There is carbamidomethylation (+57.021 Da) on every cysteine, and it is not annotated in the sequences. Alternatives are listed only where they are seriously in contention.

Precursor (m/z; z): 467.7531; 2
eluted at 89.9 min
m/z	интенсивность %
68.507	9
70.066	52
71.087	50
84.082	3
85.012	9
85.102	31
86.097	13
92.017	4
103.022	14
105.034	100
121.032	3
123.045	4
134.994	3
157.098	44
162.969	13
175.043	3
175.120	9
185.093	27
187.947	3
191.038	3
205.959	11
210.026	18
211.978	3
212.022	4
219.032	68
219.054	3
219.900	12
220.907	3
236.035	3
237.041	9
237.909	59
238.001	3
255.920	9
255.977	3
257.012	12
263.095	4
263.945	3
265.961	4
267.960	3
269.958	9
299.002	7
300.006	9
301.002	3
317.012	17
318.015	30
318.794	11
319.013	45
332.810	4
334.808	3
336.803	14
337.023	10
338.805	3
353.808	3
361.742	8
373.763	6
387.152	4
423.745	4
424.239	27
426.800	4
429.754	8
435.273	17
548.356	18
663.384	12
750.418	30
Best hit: SPSDIFLR
Certainty: 99%
Chemical formula: C42H67N11O13 | Monoisotopic mass: 933.4920 Da | Precursor error: -0.4 ppm | Explained intensity: 27% | Precursor neutral mass: 933.492 Da | Residues whose order the peaks leave open: F6-L7
Peak assignments:
70.066  imm. P
86.097  imm. L/I
157.098  a2
175.120  y1
185.093  b2
387.152  b4
424.239  y7^2
435.273  y3
548.356  y4
663.384  y5
750.418  y6

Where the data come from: Species in the dataset: Leishmania tarentolae and Trypanosoma cruzi strain CL Brener. Proteins were digested with trypsin. The peptides were measured on Q Exactive.